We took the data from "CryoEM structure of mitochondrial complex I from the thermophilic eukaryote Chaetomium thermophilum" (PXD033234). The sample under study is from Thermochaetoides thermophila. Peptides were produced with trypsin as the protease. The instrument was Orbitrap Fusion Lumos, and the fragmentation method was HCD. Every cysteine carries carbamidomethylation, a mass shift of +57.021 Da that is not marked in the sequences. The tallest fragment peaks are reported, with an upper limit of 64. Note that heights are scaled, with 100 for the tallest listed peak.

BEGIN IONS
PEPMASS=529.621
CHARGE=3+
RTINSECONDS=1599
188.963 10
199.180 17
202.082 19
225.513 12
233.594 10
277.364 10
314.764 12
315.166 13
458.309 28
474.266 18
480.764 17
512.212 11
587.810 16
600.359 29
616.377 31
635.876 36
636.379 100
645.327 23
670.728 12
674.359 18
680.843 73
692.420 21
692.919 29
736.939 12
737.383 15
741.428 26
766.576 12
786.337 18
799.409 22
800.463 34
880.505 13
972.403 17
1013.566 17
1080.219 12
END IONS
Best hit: LLADVDERADSKVR - 0.90
Modified residues: none | Elemental formula: C66H115N21O24 | Theoretical neutral mass: 1585.8424 Da | Backbone bonds with an ion: 5 of 13 | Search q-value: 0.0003 | Source protein: GRIP domain-containing protein (CTHT_0011310, G0S0U9) | Residues: 891-904 | Species: Chaetomium thermophilum | Measured neutral mass: 1585.841 Da | Order not shown by the fragments: V5-D6, E7-R14
Assignments: 199.180 is a2, 480.764 is y8 2+, 587.810 is y10 2+, 645.327 is y11 2+, 680.843 is y12 2+, 737.383 is y13 2+
Probably mixed in: GAAREDGEGESAGLLR, 3+, precursor 529.93. Ions: 458.309 is y4, 616.377 is y6, 786.337 is b8, 972.403 is b10